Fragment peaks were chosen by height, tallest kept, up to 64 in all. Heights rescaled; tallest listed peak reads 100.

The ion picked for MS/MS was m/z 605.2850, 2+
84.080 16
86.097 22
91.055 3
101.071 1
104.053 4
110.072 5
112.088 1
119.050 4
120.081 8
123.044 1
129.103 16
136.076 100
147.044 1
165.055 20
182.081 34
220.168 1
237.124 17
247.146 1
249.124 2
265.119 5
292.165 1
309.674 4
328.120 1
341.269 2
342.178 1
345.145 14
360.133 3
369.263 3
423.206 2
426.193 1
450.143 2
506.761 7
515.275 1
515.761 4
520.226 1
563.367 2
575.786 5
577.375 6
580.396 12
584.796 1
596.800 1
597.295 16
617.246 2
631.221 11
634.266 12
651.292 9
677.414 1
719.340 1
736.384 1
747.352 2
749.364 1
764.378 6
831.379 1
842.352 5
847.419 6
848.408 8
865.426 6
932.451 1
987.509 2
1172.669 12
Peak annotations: 182.081: y(1) +Y | 345.145: y(2) +Y | 292.165: b(2) +KY | 423.206: b(3) +M | 651.292: b(5) +NN | 764.378: b(6) +I | 865.426: b(7) +T | 520.226: b(4)-NH3 | 634.266: b(5)-NH3 | 747.352: b(6)-NH3 | 847.419: b(7)-H2O | 736.384: a(6) | 237.124: int TY-CO | 265.119: int TY | 342.178: int NNI | 360.133: int MNN | 84.080: imm K-NH3 | 86.097: imm L/I | 104.053: imm M | 136.076: imm Y
Suggested sequence: KYMNNITYY, probability 99%
Calculated monoisotopic mass: 1208.5536 Da
Precursor error: +1.5 ppm
Matched intensity: 59%
Bonds covered: 6 of 8
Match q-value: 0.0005
Neutral mass: 1208.555 Da

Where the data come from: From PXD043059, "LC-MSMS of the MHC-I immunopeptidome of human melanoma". The sample is from Homo sapiens. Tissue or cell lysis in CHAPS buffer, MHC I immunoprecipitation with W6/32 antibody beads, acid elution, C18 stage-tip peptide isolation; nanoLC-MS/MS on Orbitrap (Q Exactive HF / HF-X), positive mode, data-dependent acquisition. Experimental condition: extract: MHC class I immunoprecipitated peptides. Digestion enzyme: none used.